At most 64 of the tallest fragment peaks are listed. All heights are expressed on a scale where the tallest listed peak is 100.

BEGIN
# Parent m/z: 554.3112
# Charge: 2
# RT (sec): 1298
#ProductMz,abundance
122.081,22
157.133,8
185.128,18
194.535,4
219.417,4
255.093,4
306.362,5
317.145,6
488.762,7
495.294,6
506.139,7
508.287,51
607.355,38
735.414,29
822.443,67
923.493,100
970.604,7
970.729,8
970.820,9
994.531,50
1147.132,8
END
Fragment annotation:
923.493 → y8
822.443 → y7
508.287 → y4
994.531 → y9
607.355 → y5
735.414 → y6
185.128 → b2
157.133 → a2
488.762 → y9-H2O++
317.145 → int. TSQ
Suggested sequence: IATSQVGYLR
Certainty: 0.99
Close rivals: none close
Theoretical neutral mass: 1106.6084 Da; Explained intensity: 82%; Protein match: COP9 signalosome complex subunit 5 (SS50377_13813, V6LPQ7); Observed mass: 1106.608 Da; Residues the ladder does not order: G7-R10

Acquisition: Source species: Spironucleus salmonicida. Recorded for this sample: extract: native anti-HA co-immunoprecipitation eluate. The digesting enzyme was trypsin. Analysis was carried out on Orbitrap Fusion Lumos.